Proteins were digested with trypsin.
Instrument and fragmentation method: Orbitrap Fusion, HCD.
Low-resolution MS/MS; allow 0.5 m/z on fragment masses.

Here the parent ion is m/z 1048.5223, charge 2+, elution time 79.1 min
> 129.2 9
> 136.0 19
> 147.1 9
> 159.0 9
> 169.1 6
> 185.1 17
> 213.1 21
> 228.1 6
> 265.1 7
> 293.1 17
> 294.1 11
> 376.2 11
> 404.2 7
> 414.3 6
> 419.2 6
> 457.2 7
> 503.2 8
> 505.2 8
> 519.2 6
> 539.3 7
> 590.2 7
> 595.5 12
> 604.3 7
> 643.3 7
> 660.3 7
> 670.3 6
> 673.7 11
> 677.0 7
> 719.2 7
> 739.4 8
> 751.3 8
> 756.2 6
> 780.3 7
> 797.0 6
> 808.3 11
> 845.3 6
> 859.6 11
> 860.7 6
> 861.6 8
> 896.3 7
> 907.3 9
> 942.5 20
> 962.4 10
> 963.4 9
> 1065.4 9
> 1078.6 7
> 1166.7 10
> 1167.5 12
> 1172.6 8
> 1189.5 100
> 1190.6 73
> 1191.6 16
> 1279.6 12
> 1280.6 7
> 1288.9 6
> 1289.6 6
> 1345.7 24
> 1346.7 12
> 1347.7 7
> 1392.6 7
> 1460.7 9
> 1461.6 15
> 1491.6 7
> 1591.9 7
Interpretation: VLYEMDGVPEELAREAFK (confident, 99%)
Mass error: +0.2 ppm
Matched intensity: 54%
Bond coverage: 8 of 17
Stretches of unproven order: V1-L2, P9-F17
Ions assigned:
> 129.2 9 [y1-H2O+]
> 136.0 19 [imm. Y]
> 147.1 9 [y1+]
> 159.0 9 [none]
> 169.1 6 [none]
> 185.1 17 [a2+]
> 213.1 21 [b2+]
> 228.1 6 [none]
> 265.1 7 [none]
> 293.1 17 [none]
> 294.1 11 [none]
> 376.2 11 [b3+]
> 404.2 7 [none]
> 414.3 6 [none]
> 419.2 6 [none]
> 457.2 7 [none]
> 503.2 8 [none]
> 505.2 8 [b4+]
> 519.2 6 [none]
> 539.3 7 [none]
> 590.2 7 [none]
> 595.5 12 [y10++]
> 604.3 7 [none]
> 643.3 7 [none]
> 660.3 7 [none]
> 670.3 6 [none]
> 673.7 11 [y12++]
> 677.0 7 [none]
> 719.2 7 [none]
> 739.4 8 [none]
> 751.3 8 [b6+]
> 756.2 6 [none]
> 780.3 7 [a7+]
> 797.0 6 [none]
> 808.3 11 [b7+]
> 845.3 6 [none]
> 859.6 11 [none]
> 860.7 6 [none]
> 861.6 8 [none]
> 896.3 7 [none]
> 907.3 9 [b8+]
> 942.5 20 [y16++]
> 962.4 10 [none]
> 963.4 9 [none]
> 1065.4 9 [none]
> 1078.6 7 [none]
> 1166.7 10 [none]
> 1167.5 12 [none]
> 1172.6 8 [y10-NH3+]
> 1189.5 100 [y10+]
> 1190.6 73 [y10+ 13C]
> 1191.6 16 [none]
> 1279.6 12 [none]
> 1280.6 7 [none]
> 1288.9 6 [none]
> 1289.6 6 [none]
> 1345.7 24 [y12+]
> 1346.7 12 [y12+ 13C]
> 1347.7 7 [none]
> 1392.6 7 [none]
> 1460.7 9 [y13+]
> 1461.6 15 [none]
> 1491.6 7 [none]
> 1591.9 7 [y14+]